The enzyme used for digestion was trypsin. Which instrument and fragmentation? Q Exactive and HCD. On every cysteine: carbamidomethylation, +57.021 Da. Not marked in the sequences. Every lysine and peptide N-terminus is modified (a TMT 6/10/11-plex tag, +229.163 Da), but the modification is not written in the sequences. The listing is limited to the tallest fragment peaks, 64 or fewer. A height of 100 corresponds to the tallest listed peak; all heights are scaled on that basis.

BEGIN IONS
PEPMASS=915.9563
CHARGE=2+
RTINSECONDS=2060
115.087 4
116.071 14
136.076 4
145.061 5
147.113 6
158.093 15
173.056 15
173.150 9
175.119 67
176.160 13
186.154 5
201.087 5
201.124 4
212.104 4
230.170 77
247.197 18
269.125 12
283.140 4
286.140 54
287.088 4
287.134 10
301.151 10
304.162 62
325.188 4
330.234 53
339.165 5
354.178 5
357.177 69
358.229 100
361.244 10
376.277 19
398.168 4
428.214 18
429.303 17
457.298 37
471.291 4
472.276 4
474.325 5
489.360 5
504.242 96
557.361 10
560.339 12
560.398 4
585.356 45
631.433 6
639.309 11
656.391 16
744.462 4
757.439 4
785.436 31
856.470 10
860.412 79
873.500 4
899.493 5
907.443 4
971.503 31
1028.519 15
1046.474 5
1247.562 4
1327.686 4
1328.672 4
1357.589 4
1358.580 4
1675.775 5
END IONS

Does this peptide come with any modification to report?
Nope.

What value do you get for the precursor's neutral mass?
(m/z − 1.00728) × 2 = 1829.898 Da.

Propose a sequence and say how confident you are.
QVQAEADGLADAEER
Probability correct: 0.99
Not ruled out: none in contention

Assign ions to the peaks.
| m/z | ion |
|---|---|
| 145.061 | internal-DG-CO |
| 158.093 | y1-NH3 |
| 173.056 | internal-DG |
| 175.119 | y1 |
| 201.087 | internal-AE |
| 230.170 | cleaved tag |
| 286.140 | internal-DGL |
| 287.134 | y2-NH3 |
| 304.162 | y2 |
| 330.234 | a1 |
| 357.177 | internal-ADGL |
| 358.229 | b1 |
| 428.214 | internal-VQAE |
| 429.303 | a2 |
| 457.298 | b2 |
| 504.242 | y4 |
| 557.361 | a3 |
| 585.356 | b3 |
| 656.391 | b4 |
| 757.439 | a5 |
| 785.436 | b5 |
| 856.470 | b6 |
| 860.412 | y8 |
| 907.443 | precursor-NH3^2+ |
| 971.503 | b7 |
| 1028.519 | b8 |
| 1046.474 | y10 |
| 1357.589 | y13-NH3 |

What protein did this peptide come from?
Myosin-4 (Myh4, Q5SX39), residues 894 to 908.